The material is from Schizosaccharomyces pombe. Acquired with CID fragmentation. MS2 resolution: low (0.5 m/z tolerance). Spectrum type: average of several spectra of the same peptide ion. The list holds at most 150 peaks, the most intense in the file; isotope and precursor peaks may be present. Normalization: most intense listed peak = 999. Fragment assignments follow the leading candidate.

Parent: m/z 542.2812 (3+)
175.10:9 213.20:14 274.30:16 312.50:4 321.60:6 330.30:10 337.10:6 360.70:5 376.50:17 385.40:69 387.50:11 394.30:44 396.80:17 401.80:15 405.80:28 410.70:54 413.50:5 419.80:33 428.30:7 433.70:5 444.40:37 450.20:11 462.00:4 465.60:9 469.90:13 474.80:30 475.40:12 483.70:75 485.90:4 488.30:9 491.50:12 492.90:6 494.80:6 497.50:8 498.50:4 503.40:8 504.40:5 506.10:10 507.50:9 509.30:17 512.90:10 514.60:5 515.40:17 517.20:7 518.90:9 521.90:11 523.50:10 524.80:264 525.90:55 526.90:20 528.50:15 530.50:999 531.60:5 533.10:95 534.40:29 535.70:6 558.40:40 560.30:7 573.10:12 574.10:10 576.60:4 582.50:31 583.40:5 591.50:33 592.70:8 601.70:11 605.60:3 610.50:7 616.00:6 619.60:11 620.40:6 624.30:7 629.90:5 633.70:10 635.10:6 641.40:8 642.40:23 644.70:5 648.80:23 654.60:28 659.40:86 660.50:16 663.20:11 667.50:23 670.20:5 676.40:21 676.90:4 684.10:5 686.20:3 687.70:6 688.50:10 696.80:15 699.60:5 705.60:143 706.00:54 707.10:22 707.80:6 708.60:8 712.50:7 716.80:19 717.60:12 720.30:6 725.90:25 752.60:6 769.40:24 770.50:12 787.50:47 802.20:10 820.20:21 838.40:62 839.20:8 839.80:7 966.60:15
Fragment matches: 444.40 y4, 558.40 y5 +N, 659.40 y6 +T, 787.50 y7 +Q, 394.30 y7++, 838.40 b7, 419.80 b7++, 483.70 b8++ +Q, 534.40 b9++ +T, 591.50 b10++ +N, 676.40 b12++ +GL, 725.90 b13++ +V, 642.40 y6-NH3, 385.40 y7-H2O++, 410.70 b7-H2O++, 474.80 b8-H2O++, 667.50 b12-H2O++, 660.50 y6 M+1
Top candidate: EEHLDTLQTNGLVR
Reliability: 99%
Theoretical neutral mass: 1623.8216 Da
Matched intensity: 23%
Protein match: Uncharacterized ABC transporter ATP-binding protein C29A3.09c (SPBC29A3.09c, O59672)
Protein's organism: Schizosaccharomyces pombe
Residues whose order the peaks leave open: E1-L7, G11-L12